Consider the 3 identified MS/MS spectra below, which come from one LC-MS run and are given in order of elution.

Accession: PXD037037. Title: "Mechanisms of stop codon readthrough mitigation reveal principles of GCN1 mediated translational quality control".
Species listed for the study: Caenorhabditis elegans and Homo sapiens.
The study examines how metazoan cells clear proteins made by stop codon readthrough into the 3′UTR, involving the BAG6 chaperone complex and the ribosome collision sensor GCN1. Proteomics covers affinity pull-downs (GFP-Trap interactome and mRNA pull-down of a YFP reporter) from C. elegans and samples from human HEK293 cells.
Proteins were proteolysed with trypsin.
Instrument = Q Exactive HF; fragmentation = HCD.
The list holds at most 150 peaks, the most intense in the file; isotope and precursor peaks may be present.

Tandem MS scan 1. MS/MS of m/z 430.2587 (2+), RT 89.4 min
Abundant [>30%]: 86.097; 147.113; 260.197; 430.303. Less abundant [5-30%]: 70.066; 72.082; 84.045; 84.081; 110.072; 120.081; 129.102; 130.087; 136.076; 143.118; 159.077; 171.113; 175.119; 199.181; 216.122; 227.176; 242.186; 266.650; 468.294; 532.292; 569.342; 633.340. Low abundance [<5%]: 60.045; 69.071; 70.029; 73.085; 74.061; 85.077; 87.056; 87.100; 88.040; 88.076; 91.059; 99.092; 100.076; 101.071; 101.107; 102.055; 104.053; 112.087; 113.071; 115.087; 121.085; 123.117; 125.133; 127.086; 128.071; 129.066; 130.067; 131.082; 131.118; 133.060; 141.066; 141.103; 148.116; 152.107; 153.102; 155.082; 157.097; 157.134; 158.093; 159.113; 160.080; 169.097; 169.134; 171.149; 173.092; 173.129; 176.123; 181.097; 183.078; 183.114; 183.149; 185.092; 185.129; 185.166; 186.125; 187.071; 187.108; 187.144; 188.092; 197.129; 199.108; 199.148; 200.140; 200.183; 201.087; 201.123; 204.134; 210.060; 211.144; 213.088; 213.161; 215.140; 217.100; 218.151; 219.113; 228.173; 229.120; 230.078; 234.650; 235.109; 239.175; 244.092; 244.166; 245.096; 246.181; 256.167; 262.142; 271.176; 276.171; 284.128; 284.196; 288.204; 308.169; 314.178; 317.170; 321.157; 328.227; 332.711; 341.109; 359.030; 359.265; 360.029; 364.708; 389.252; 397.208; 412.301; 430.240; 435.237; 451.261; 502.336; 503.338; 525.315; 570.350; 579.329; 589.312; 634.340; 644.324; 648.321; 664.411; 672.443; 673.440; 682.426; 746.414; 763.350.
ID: LLTPM[+15.9949]IR (firm, 99%)
Mods: oxidation on M5; Calculated mass: 858.4997 Da; Mass error: +3.6 ppm; Observed mass: 858.503 Da
Assignments: immonium P at 70.066, immonium T at 74.061, immonium L/I at 86.097, immonium L/I isotope at 87.100, immonium M at 104.053, immonium R-NH3 at 112.087, y1-NH3 at 158.093, y1 at 175.119, y1 isotope at 176.123, a2 at 199.181, a2 isotope at 200.183, b2 at 227.176, y4-CH4SO^2 at 234.650, y4^2 at 266.650, y2-NH3 at 271.176, y2 at 288.204, y5-H2O^2 at 308.169, y5^2 at 317.170, b3 at 328.227, y6-H2O^2 at 364.708, y3 at 435.237, y4-CH4SO at 468.294, y4 at 532.292, y5-CH4SO at 569.342, y5-CH4SO isotope at 570.350, y5 at 633.340, y5 isotope at 634.340, y6-CH4SO at 682.426

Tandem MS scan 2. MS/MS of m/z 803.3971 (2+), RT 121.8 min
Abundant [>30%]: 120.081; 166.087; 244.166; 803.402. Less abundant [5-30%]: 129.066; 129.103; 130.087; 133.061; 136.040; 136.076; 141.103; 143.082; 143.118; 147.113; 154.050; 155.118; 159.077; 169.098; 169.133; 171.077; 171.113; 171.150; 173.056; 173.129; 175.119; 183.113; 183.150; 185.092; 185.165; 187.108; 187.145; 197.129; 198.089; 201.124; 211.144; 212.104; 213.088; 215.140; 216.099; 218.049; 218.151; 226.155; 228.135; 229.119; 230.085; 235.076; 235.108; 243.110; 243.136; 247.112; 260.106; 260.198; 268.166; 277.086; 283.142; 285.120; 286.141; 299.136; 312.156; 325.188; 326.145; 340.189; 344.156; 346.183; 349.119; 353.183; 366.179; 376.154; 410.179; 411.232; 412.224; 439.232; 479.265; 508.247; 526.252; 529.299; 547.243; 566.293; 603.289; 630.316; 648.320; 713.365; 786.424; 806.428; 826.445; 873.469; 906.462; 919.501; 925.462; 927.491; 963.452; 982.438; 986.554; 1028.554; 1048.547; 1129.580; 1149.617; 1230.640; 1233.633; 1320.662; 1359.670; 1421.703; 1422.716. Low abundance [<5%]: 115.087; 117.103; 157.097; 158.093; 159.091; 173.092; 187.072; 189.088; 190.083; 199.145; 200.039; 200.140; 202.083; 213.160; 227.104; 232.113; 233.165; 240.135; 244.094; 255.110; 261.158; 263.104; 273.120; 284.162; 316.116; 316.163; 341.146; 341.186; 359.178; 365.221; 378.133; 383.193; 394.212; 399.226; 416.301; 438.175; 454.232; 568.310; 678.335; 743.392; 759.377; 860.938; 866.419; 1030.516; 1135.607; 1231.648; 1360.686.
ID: VM[+15.9949]ETTTTLFSNFAK (firm, 99%)
Mods: oxidation on M2; Calculated mass: 1604.7756 Da; Mass error: +2.5 ppm; Protein match: Esterase cest-33 (cest-33, Q07085); Observed mass: 1604.780 Da
Assignments: immonium F at 120.081, y1-H2O at 129.103, y1-NH3 at 130.087, y1 at 147.113, b2-CH4SO at 183.113, y2-H2O at 200.140, y2-NH3 at 201.124, y2 at 218.151, b2 at 247.112, b3-CH4SO at 312.156, y3 at 365.221, b3 at 376.154, y4 at 479.265, y5 at 566.293, y6 at 713.365, y7 at 826.445, y8 at 927.491, y9 at 1028.554, y10 at 1129.580, y11 at 1230.640, y11 isotope at 1231.648, y12 at 1359.670

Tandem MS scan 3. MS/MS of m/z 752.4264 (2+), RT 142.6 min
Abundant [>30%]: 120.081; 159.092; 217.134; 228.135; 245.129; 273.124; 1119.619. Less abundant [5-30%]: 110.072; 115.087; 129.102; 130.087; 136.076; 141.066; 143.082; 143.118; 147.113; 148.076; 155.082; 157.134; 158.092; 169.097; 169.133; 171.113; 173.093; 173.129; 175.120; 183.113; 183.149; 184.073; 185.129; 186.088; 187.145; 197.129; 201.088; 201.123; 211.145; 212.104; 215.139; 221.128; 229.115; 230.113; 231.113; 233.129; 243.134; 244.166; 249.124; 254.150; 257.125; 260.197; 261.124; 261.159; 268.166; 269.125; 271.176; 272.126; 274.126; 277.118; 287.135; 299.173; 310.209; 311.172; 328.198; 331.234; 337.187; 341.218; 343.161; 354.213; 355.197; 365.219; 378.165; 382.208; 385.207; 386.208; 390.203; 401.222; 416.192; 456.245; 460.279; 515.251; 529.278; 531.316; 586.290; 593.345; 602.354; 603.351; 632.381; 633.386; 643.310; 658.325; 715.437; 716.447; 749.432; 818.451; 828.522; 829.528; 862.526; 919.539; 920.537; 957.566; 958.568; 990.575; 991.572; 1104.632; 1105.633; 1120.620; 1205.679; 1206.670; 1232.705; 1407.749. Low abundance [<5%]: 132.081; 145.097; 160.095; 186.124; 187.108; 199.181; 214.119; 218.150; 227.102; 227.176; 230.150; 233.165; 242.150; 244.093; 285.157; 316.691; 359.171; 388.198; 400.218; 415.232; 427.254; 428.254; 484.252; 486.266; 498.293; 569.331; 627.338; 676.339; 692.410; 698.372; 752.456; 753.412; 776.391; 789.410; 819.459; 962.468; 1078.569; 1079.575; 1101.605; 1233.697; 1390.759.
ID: LGGATFEILAAEALK (firm, 99%)
Mods: none; Calculated mass: 1502.8344 Da; Mass error: +2.5 ppm; Protein match: glutamate synthase (NADH) (CELE_W07E11.1, K8F7V7); Observed mass: 1502.838 Da
Assignments: immonium F at 120.081, y1-H2O at 129.102, y1-NH3 at 130.087, a2 at 143.118, y1 at 147.113, b2 at 171.113, GGA internal at 186.088, GAT-H2O internal at 212.104, b3 at 228.135, GAT internal at 230.113, y2 at 260.197, a4 at 271.176, AAE internal at 272.126, GGAT internal at 287.135, b4 at 299.173, y3 at 331.234, AAEA internal at 343.161, TFE internal at 378.165, b5-H2O at 382.208, LAAE internal at 385.207, FEI internal at 390.203, b5 at 400.218, EILA internal at 427.254, y4 at 460.279, b6-H2O at 529.278, y5 at 531.316, y6 at 602.354, b7-H2O at 658.325, y7 at 715.437, y7 isotope at 716.447, b8 at 789.410, y8 at 828.522, y8 isotope at 829.528, y9 at 957.566, y9 isotope at 958.568, y10 at 1104.632, y10 isotope at 1105.633, y11 at 1205.679, y14 at 1390.759